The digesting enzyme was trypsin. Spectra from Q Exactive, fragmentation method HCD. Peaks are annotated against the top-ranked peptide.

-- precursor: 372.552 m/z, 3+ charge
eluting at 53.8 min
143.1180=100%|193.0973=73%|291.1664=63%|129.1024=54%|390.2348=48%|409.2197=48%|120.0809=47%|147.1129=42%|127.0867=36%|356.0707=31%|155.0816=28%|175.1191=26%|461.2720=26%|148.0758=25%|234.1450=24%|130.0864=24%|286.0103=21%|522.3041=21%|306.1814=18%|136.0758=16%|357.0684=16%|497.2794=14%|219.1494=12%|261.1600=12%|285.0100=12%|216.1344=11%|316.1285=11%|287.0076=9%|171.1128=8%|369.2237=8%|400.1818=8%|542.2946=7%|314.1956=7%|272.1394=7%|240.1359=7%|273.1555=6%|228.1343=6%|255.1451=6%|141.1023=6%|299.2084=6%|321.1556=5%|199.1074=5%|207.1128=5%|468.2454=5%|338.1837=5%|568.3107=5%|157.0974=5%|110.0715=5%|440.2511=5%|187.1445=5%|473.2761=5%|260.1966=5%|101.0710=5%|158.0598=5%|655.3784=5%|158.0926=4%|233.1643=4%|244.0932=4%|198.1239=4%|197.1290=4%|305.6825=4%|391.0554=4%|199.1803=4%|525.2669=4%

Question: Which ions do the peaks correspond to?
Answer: 129.1024 [y1-H2O] | 130.0864 [y1-NH3] | 141.1023 [b2-H2O^2] | 143.1180 [a1] | 147.1129 [y1] | 157.0974 [VG internal] | 171.1128 [b1] | 216.1344 [y2-H2O] | 228.1343 [NL internal] | 234.1450 [y2] | 244.0932 [EN internal] | 273.1555 [y3-H2O] | 291.1664 [y3] | 299.2084 [b2] | 390.2348 [y4] | 461.2720 [y5] | 473.2761 [y9^2] | 525.2669 [b4-NH3] | 542.2946 [b4] | 655.3784 [b5]

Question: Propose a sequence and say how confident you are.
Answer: [Carbamidomethyl]-IKENLAVGSK - 0.85